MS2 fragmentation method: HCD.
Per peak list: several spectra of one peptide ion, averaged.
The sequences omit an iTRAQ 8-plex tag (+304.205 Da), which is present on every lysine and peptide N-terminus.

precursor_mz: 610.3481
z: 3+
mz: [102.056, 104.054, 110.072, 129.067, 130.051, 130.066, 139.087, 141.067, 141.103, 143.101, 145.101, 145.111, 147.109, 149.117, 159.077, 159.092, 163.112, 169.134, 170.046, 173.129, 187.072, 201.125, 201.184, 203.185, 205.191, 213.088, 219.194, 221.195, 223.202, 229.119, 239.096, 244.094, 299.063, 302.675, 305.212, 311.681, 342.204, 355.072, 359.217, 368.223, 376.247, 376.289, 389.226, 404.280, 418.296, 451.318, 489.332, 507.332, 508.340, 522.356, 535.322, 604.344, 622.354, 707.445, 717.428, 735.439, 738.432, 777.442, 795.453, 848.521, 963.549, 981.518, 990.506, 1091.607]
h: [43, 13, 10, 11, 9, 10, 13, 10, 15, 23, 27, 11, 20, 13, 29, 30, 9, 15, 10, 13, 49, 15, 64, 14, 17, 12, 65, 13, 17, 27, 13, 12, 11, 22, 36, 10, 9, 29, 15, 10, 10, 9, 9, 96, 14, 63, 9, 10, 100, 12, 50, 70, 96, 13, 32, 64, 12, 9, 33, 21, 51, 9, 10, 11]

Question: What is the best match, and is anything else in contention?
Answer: VMSILDAGETGK (0.99)

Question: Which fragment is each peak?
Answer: 102.056 immonium E, 104.054 immonium M, 129.067 int AG, 141.067 int TG-H2O, 159.077 int TG, 173.129 int SI-CO, 187.072 int DA, 201.125 int SI, 229.119 int LD, 244.094 int DAG, 305.212 whole tag, 342.204 int ILD, 376.289 a1, 389.226 y5-H2O²⁺, 404.280 b1, 451.318 y1, 507.332 a2, 508.340 y2, 535.322 b2, 604.344 y9²⁺, 622.354 b3, 707.445 a4, 717.428 b4-H2O, 735.439 b4, 738.432 y4, 777.442 y5-H2O, 795.453 y5, 848.521 b5, 963.549 b6, 981.518 y7, 1091.607 b8

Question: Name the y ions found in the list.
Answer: y1, y2, y4, y5, y7 and y9.

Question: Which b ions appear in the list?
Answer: b1, b2, b3, b4, b5, b6 and b8.

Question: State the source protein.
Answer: Hydroxylamine reductase (hcp, P75825), residues 214 to 225.